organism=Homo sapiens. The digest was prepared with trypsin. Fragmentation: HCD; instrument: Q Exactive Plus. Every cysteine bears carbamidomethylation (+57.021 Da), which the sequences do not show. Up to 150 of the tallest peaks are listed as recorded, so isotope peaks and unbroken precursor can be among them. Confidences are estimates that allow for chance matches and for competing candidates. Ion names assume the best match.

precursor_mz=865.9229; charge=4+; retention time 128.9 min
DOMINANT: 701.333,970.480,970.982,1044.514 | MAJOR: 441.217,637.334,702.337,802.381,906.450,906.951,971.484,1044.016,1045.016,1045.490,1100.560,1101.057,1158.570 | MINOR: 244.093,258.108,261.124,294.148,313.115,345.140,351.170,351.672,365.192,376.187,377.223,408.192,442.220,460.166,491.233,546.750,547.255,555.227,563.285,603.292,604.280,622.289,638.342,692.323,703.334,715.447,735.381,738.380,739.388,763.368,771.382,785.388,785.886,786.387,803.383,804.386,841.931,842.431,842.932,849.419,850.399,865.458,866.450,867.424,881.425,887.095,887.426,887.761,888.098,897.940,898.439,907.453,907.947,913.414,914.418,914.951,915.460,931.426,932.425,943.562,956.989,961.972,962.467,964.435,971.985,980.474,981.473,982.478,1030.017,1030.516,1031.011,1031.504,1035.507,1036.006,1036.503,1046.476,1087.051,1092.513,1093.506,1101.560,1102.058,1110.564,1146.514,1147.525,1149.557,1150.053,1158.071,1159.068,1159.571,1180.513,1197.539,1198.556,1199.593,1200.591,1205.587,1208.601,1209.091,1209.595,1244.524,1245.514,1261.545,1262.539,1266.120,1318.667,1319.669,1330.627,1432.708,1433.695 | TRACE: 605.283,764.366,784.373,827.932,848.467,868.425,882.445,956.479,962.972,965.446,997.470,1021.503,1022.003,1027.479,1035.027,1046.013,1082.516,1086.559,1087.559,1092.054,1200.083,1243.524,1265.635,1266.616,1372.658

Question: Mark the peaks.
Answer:
m/z 294.148: y2
m/z 441.217: y3
m/z 604.280: y4
m/z 701.333: y5
m/z 351.170: y5++
m/z 802.381: y6
m/z 931.426: y7
m/z 1146.514: y9
m/z 1261.545: y10
m/z 563.285: b5
m/z 692.323: b6
m/z 763.368: b7
m/z 850.399: b8
m/z 964.435: b9
m/z 546.750: b10++
m/z 1205.587: b11
m/z 603.292: b11++
m/z 1318.667: b12
m/z 1432.708: b13
m/z 785.388: b14++
m/z 841.931: b15++
m/z 906.450: b16++
m/z 970.480: b17++
m/z 1044.016: b18++
m/z 1100.560: b19++
m/z 1158.071: b20++
m/z 1208.601: b21++
m/z 887.095: b23+++
m/z 637.334: y5-CH4SO
m/z 738.380: y6-CH4SO
m/z 784.373: y6-H2O
m/z 867.424: y7-CH4SO
m/z 913.414: y7-H2O
m/z 981.473: y8-CH4SO
m/z 1082.516: y9-CH4SO
m/z 1197.539: y10-CH4SO
m/z 1243.524: y10-H2O
m/z 1244.524: y10-NH3
m/z 897.940: b16-NH3++
m/z 961.972: b17-NH3++
m/z 1035.507: b18-NH3++
m/z 1092.054: b19-NH3++
m/z 1149.557: b20-NH3++
m/z 1199.593: b21-H2O++
m/z 244.093: internal-NE
m/z 258.108: internal-EQ
m/z 261.124: internal-PY
m/z 345.140: internal-TNE
m/z 365.192: internal-INH
m/z 376.187: internal-FLD
m/z 408.192: internal-PYF
m/z 460.166: internal-DTNE
m/z 555.227: internal-PYFM(ox)
m/z 351.672: y5++ isotope
m/z 442.220: y3 isotope
m/z 547.255: b10++ isotope
m/z 605.283: y4 isotope
m/z 638.342: y5-CH4SO isotope
m/z 702.337: y5 isotope
m/z 703.334: y5 2nd isotope
m/z 739.388: y6-CH4SO isotope
m/z 764.366: b7 isotope
m/z 785.886: b14++ isotope
m/z 786.387: b14++ 2nd isotope
m/z 803.383: y6 isotope
m/z 804.386: y6 2nd isotope
m/z 842.431: b15++ isotope
m/z 842.932: b15++ 2nd isotope
m/z 868.425: y7-CH4SO isotope
m/z 887.426: b23+++ isotope
m/z 887.761: b23+++ 2nd isotope
m/z 888.098: b23+++ 3rd isotope
m/z 898.439: b16-NH3++ isotope
m/z 906.951: b16++ isotope
m/z 907.453: b16++ 2nd isotope
m/z 907.947: b16++ 3rd isotope
m/z 914.418: y7-H2O isotope
m/z 932.425: y7 isotope
m/z 962.467: b17-NH3++ isotope
m/z 962.972: b17-NH3++ 2nd isotope
m/z 965.446: b9 isotope
m/z 970.982: b17++ isotope
m/z 971.484: b17++ 2nd isotope
m/z 971.985: b17++ 3rd isotope
m/z 982.478: y8-CH4SO isotope
m/z 1036.006: b18-NH3++ isotope
m/z 1036.503: b18-NH3++ 2nd isotope
m/z 1044.514: b18++ isotope
m/z 1045.016: b18++ 2nd isotope
m/z 1101.057: b19++ isotope
m/z 1101.560: b19++ 2nd isotope
m/z 1102.058: b19++ 3rd isotope
m/z 1147.525: y9 isotope
m/z 1150.053: b20-NH3++ isotope
m/z 1158.570: b20++ isotope
m/z 1159.068: b20++ 2nd isotope
m/z 1159.571: b20++ 3rd isotope
m/z 1262.539: y10 isotope
m/z 1319.669: b12 isotope

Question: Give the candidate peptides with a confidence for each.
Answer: KASFEEASNQLINHIEQFLDTNETPYFM(ox)K [99%]

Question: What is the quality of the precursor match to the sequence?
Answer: Computed m/z 865.9146, giving +9.6 ppm error.

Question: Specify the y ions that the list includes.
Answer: y2, y3, y4, y5, y6, y7, y9 and y10.